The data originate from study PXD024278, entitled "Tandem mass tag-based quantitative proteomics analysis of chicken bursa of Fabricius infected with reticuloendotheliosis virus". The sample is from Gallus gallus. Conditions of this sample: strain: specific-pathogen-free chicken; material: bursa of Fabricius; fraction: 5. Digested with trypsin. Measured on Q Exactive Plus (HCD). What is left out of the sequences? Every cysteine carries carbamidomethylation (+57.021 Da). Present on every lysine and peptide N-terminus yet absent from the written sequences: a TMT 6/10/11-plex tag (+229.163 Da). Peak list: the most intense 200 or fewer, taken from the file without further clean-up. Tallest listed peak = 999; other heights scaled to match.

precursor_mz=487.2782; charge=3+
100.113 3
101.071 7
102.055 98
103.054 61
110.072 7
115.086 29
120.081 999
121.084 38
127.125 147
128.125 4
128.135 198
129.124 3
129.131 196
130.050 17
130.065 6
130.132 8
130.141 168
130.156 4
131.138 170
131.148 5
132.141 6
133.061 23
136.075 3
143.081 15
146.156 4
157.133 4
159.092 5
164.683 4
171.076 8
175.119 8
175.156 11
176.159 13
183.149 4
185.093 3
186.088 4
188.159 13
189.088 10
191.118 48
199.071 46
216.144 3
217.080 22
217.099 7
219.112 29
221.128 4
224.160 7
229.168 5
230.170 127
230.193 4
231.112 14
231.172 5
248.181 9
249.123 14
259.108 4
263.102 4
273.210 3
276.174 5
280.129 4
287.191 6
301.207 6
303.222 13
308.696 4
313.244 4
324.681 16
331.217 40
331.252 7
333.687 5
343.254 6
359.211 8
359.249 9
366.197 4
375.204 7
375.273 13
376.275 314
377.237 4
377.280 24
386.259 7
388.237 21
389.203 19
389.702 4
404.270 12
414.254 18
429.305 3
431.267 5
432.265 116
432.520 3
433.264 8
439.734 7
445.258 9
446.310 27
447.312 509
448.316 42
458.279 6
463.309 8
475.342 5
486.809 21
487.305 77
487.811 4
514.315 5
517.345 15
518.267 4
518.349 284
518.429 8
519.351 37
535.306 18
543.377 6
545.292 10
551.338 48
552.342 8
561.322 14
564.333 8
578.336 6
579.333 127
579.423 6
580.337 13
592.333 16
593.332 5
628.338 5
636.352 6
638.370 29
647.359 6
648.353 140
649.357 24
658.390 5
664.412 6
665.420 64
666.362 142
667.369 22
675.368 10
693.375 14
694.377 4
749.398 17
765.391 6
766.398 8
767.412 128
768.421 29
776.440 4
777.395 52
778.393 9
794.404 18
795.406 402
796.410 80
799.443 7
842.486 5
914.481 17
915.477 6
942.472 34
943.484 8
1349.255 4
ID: TTFSEFAAK (very strong)
Mods: only the fixed ones
Theoretical neutral mass: 1458.8124 Da
Error: +0.2 ppm
Matched intensity: 86%
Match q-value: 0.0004
From protein: Transcription elongation regulator 1 (TCERG1, A0A8V0YLI3)
Residues: 642-650
Species: Gallus gallus
Observed mass: 1458.813 Da
Stretches of unproven order: none
Fragment assignments:
imm(E): 102.055
AA-CO internal: 115.086
imm(F): 120.081
imm(F) 13C: 121.084
tag reporter: 127.125
tag reporter: 128.125
tag reporter: 128.135
tag reporter: 129.124
tag reporter: 129.131
tag reporter: 130.132
tag reporter: 130.141
tag reporter: 131.138
tag reporter: 131.148
tag reporter 13C: 132.141
AA internal: 143.081
SE-CO internal: 189.088
FA-CO internal: 191.118
SE-H2O internal: 199.071
SE internal: 217.080
FA internal: 219.112
TF-CO internal: 221.128
y2^2+: 224.160
intact tag: 230.170
TF-H2O internal: 231.112
intact tag 13C: 231.172
TF internal: 249.123
a1: 303.222
b1: 331.217
y1-NH3: 359.249
y1: 376.275
y1 13C: 377.280
a2: 404.270
b2-H2O: 414.254
b2: 432.265
b2 13C: 433.264
y2: 447.312
y2 13C: 448.316
y3: 518.349
y3 13C: 519.351
a3: 551.338
a3 13C: 552.342
b3-H2O: 561.322
b3: 579.333
b3 13C: 580.337
a4: 638.370
b4-H2O: 648.353
b4-H2O 13C: 649.357
y4: 665.420
b4: 666.362
b4 13C: 667.369
a5: 767.412
a5 13C: 768.421
b5-H2O: 777.395
b5-H2O 13C: 778.393
b5: 795.406
b5 13C: 796.410
a6: 914.481
a6 13C: 915.477
b6: 942.472